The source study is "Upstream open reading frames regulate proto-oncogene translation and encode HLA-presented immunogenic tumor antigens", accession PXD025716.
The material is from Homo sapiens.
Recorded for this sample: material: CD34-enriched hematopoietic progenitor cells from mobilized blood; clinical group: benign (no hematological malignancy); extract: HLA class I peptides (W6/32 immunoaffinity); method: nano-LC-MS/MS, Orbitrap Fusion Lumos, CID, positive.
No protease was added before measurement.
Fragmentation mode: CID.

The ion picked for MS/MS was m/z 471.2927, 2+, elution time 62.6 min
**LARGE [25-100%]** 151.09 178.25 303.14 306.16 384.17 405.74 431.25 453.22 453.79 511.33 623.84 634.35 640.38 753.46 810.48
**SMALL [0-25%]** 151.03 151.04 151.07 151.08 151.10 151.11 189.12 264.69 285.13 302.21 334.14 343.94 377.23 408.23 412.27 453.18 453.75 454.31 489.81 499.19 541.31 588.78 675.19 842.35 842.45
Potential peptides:
  RILQELGL [toss-up]
  RLAAVELGL [long shot]
The fragments do not clearly separate these candidates.
Observed mass: 940.571 Da
Fragment matches (first sequence): y2 (189.12), y3 (302.21), b6²⁺ (377.23), b7²⁺ (405.74), y4 (431.25), b4 (511.33), b5 (640.38), b6 (753.46), b7 (810.48)